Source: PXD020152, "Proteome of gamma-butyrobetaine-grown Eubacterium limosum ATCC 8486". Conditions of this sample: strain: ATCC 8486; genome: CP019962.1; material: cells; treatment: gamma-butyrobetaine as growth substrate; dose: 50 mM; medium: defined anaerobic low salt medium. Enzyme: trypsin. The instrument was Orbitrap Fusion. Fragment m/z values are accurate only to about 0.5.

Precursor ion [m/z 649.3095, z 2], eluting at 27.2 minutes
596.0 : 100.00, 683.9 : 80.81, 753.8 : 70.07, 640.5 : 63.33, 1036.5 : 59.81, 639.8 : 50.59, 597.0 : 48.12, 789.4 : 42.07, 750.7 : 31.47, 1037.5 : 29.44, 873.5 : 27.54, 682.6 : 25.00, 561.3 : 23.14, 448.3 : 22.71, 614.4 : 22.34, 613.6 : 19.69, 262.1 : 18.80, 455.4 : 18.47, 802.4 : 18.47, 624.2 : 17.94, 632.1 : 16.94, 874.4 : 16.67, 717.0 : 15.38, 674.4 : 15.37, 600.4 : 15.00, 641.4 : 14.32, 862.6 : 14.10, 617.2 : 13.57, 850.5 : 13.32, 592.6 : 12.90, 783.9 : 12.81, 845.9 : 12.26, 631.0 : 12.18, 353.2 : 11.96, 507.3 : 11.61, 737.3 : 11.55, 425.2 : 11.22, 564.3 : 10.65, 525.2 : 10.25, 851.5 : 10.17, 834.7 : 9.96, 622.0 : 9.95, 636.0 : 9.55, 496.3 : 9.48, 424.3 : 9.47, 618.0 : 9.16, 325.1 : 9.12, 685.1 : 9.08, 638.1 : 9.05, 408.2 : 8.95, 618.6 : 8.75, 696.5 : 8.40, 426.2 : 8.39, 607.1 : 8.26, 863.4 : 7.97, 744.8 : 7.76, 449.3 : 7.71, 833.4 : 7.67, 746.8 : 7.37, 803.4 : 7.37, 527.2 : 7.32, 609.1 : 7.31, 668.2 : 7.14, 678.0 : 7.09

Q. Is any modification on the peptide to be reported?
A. Reportable modification: yes; oxidation on M2.

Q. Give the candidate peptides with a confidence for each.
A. NM[+15.9949]YAQIIDDAK - 99%

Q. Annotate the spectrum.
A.
m/z 448.3: y4
m/z 561.3: y5
m/z 674.4: y6
m/z 802.4: y7
m/z 873.5: y8
m/z 1036.5: y9
m/z 262.1: b2
m/z 425.2: b3
m/z 496.3: b4
m/z 624.2: b5
m/z 737.3: b6
m/z 850.5: b7
m/z 408.2: b3-NH3
m/z 833.4: b7-NH3
m/z 640.5: p-H2O^2
m/z 449.3: y4 isotope
m/z 803.4: y7 isotope
m/z 874.4: y8 isotope
m/z 1037.5: y9 isotope

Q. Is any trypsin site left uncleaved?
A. No site was missed.

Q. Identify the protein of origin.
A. Large ribosomal subunit protein uL18 (rplR, A0AAC9W207), residues 39 to 49.